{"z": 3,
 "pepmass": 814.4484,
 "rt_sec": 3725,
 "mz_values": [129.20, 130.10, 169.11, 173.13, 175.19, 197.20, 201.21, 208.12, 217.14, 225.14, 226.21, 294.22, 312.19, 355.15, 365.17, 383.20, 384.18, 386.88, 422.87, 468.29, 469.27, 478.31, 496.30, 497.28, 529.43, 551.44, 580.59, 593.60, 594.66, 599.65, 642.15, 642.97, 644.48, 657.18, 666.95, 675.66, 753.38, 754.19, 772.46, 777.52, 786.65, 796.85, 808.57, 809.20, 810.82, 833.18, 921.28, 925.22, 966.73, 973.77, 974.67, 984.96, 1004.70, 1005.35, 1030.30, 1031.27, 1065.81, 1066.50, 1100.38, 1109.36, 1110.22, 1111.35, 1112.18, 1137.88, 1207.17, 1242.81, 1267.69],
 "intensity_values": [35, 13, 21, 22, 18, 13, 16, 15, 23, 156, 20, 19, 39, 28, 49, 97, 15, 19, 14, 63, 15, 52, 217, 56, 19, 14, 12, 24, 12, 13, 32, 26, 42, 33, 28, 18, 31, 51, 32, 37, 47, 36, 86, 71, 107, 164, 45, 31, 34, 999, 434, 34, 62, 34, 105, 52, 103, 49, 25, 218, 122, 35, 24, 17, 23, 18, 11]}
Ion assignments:
175.19  y1+
833.18  y16++
925.22  y18++
973.77  y19++
1030.30  y20++
1065.81  y21++
1109.36  y22++
225.14  b2+
312.19  b3+
383.20  b4+
496.30  b5+
777.52  b8+
365.17  b4-H2O+
478.31  b5-H2O+
468.29  a5+
808.57  p-H2O+++
384.18  b4+ M+1
497.28  b5+ M+1
Interpretation: SHSALPALPVAIPGSAETRLPNSR
Estimated probability: 90%
Also possible: nothing close
PTMs: none
Formula: C106H177N33O33
Explained intensity: 56%
Backbone bonds with an ion: 7 of 23
From protein: USP6 N-terminal-like protein (Usp6nl, Q80XC3)

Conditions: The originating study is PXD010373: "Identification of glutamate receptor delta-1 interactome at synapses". This one is from Mus musculus. The sample: strain: Swiss; material: brain synaptic membrane fraction; time: postnatal day 15; extract: immunoprecipitation, on-bead tryptic digest. Digested with trypsin. For these measurements the instrument was Orbitrap Fusion Lumos and fragmentation was done by HCD. Fragment masses are of low resolution, good to about 0.5 m/z.